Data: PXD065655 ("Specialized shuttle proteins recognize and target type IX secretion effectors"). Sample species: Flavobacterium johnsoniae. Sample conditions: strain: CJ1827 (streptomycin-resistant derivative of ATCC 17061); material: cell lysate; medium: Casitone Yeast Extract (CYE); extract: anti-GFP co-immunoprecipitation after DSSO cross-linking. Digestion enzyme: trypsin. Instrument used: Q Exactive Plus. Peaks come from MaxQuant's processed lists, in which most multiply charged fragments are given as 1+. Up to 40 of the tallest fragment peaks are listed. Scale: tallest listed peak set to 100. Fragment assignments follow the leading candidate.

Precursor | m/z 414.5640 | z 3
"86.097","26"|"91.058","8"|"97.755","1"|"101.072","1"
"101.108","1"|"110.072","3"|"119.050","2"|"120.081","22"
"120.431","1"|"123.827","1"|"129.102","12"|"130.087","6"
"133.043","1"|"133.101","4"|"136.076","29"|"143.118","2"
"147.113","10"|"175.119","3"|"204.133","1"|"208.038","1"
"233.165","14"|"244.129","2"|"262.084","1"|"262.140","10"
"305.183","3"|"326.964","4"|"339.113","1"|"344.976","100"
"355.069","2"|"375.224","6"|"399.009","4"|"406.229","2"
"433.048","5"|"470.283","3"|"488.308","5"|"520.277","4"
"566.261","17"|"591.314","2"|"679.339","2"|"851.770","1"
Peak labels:
m/z 147.11: y1 +K
m/z 262.14: y2 +D
m/z 375.22: y3 +L
m/z 488.31: y4 +L
m/z 520.28: b4
m/z 591.31: b5 +A
m/z 129.10: y1-H2O
m/z 130.09: y1-NH3
m/z 244.13: y2-H2O
m/z 101.11: a1
m/z 86.10: L/I immonium
m/z 136.08: Y immonium
Interpretation: KLYDAYLLDK [high, 99%]
Modified residues: none
Share of listed intensity explained: 35%
Order not shown by the fragments: K1-D4